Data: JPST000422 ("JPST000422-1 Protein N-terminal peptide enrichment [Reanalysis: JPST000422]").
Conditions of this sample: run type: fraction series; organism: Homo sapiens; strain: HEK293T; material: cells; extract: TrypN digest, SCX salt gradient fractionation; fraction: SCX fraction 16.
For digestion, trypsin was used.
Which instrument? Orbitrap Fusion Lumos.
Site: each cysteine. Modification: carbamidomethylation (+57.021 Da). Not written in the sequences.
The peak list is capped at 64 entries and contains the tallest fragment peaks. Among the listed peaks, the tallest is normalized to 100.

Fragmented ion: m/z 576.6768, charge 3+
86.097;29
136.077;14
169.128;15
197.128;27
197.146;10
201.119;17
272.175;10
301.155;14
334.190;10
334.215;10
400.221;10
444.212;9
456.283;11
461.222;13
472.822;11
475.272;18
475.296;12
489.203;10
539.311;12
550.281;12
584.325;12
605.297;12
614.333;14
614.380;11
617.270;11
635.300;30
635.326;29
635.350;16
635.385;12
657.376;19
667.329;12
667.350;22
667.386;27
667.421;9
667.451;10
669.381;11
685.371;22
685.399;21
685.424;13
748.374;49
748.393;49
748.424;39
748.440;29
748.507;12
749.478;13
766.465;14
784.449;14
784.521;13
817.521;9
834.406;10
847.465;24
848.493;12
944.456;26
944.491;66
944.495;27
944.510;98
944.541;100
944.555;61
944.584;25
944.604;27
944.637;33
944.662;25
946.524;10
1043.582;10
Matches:
* VTLAQTAVPVLCGSALK (confident)
Molecular formula: C76H134N20O23S
Theoretical neutral mass: 1726.9651 Da
Mass error: +25.1 ppm
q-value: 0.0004
Observed mass: 1727.009 Da
Residues whose order the peaks leave open: V1-T2, L3-T6, G13-K17
Fragment assignments:
475.296: y5
635.326: y6
748.393: y7
847.465: y8
944.510: y9
1043.582: y10
201.119: b2
614.333: b6
685.399: b7
784.449: b8
667.386: b7-H2O
766.465: b8-H2O
400.221: int(QTAV)
86.097: imm. L/I